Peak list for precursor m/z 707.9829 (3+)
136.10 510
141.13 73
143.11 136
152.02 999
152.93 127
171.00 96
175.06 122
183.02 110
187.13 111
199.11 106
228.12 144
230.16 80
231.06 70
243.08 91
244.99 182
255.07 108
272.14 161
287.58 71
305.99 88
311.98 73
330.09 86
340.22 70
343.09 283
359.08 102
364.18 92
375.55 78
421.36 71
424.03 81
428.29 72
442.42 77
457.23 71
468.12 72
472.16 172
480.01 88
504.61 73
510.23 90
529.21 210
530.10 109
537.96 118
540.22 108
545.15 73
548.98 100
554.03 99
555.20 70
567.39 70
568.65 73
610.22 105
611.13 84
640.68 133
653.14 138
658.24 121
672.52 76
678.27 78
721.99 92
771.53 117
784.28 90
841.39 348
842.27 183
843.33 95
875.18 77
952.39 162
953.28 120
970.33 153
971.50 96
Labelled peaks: 175.06 y1, 228.12 b2, 255.07 y2-NH3, 272.14 y2, 343.09 b3 or y3, 364.18 y7-H3PO4++, 421.36 y9-H3PO4++, 472.16 y4 or b4, 529.21 y5, 658.24 y6, 784.28 y8-H3PO4, 970.33 y10-H3PO4, 971.50 y10-H3PO4 iso1
Candidates:
1. INDELEGLGLEGGS(ph)EGEAPR	0.99
PTMs: phosphorylation on S14; Precursor error: +0.3 ppm; Backbone bonds with an ion: 5 of 19; Protein's organism: Mus musculus; Neutral mass: 2120.927 Da

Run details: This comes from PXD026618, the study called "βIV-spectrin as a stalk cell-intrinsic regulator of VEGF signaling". Source organism: Mus musculus. Experimental condition: material: endothelial cells; extract: phosphopeptide enrichment, TiO2. Acquisition was done on Orbitrap Fusion Lumos. Expect fragment mass errors of up to 0.5 m/z.